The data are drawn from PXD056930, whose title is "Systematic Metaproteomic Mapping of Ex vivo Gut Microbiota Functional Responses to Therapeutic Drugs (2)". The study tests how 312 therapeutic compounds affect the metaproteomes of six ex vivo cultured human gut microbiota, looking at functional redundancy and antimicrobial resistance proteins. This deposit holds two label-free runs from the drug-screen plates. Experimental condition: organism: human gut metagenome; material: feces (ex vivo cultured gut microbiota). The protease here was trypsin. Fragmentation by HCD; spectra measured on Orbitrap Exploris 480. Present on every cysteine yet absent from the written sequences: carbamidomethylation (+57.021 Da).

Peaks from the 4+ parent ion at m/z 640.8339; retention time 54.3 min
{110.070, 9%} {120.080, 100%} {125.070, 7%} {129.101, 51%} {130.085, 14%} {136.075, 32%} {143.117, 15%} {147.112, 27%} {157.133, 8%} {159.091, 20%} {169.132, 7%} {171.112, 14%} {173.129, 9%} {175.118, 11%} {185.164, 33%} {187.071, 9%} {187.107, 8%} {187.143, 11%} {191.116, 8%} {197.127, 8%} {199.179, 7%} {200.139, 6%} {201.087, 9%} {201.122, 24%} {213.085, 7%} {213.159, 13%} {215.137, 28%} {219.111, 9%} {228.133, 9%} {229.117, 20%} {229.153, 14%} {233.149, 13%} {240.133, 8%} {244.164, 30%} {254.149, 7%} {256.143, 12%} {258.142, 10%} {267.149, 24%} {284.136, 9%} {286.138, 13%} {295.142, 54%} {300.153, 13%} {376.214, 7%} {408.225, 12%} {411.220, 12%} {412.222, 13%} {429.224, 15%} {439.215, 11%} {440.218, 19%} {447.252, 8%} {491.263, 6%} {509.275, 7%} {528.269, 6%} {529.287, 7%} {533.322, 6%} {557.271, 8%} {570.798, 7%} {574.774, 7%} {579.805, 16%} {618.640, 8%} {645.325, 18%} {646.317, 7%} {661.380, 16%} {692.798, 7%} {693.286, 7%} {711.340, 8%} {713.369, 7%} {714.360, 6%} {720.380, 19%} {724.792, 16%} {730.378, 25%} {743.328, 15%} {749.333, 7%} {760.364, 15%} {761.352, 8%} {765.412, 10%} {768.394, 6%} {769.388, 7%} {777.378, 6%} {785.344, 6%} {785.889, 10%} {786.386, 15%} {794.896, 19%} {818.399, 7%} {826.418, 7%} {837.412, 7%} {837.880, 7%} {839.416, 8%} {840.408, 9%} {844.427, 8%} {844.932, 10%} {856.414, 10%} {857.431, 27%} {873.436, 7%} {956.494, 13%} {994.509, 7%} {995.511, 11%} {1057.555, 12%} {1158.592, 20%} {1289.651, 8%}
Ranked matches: {"VINDNFGIVEGLMTTVHATTATQK": 0.99}
Chemical formula: C111H182N30O37S
Explained intensity: 46%
Precursor neutral mass: 2559.306 Da
Marked peaks:
| m/z | ion |
|---|---|
| 110.07 | imm H |
| 120.08 | imm F |
| 129.10 | y1-H2O |
| 130.09 | y1-NH3 |
| 147.11 | y1 |
| 185.16 | a2 |
| 213.16 | b2 |
| 258.14 | y2-NH3 |
| 286.14 | VEG internal |
| 300.15 | EGL internal |
| 376.21 | y3 |
| 429.22 | y8++ |
| 447.25 | y4 |
| 529.29 | y10++ |
| 570.80 | y11-H2O++ |
| 579.81 | y11++ |
| 645.33 | y12++ |
| 720.38 | y7 |
| 730.38 | y14++ |
| 743.33 | b7-NH3 |
| 760.36 | b7 |
| 785.89 | y15-H2O++ |
| 786.39 | y15-NH3++ |
| 794.90 | y15++ |
| 839.42 | y8-H2O |
| 840.41 | y8-NH3 |
| 844.43 | y16++ |
| 844.93 | y16++ iso1 |
| 856.41 | b8-NH3 |
| 857.43 | y8 |
| 873.44 | b8 |
| 956.49 | b18++ |
| 994.51 | y19-NH3++ |
| 1057.56 | y10 |
| 1158.59 | b11 |
| 1289.65 | y12 |